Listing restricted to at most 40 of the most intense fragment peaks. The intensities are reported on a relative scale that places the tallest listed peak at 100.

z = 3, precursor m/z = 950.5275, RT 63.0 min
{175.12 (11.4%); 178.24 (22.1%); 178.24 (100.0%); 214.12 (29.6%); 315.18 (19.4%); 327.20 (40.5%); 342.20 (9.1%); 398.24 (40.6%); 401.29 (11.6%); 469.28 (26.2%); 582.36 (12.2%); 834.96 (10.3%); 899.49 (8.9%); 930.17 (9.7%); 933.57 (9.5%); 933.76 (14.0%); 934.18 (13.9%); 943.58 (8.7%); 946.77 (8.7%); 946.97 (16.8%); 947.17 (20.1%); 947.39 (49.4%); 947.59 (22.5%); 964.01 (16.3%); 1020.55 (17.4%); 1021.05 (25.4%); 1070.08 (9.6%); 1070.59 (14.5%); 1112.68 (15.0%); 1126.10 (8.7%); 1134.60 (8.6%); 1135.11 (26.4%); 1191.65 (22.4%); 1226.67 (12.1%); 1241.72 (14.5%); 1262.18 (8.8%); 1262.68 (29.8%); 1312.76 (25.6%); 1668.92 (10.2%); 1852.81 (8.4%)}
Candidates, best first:
- [Carbamyl]-VAIAALEVLEEENLAENADKLGIILR (probable)
PTMs: carbamylation on the N-terminus
Formula: C125H213N33O42
Calculated mass: 2848.5546 Da
Precursor mass error: +2.1 ppm
Explained intensity: 48%
Backbone bonds with an ion: 15 of 25
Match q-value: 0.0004
Source protein: Ornithine aminotransferase, mitochondrial (OAT, P04181)
Residues: 332-357
Observed mass: 2848.561 Da
What each peak is: [(175.12, "y1"), (401.29, "y3"), (1112.68, "y10"), (1241.72, "y11"), (1312.76, "y12"), (1668.92, "y15"), (834.96, "y15^2"), (899.49, "y16^2"), (964.01, "y17^2"), (1020.55, "y18^2"), (1070.08, "y19^2"), (1134.60, "y20^2"), (1226.67, "y22^2"), (1262.18, "y23^2"), (214.12, "b2"), (327.20, "b3"), (398.24, "b4"), (469.28, "b5"), (582.36, "b6"), (342.20, "int(LEV)"), (1021.05, "y18^2 isotope"), (1070.59, "y19^2 isotope")]

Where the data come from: Species of origin: Homo sapiens. Conditions of this sample: material: post mortem brain cortex. Digest: trypsin. The peptide ions were fragmented by HCD; the mass spectrometer was Orbitrap Fusion Lumos.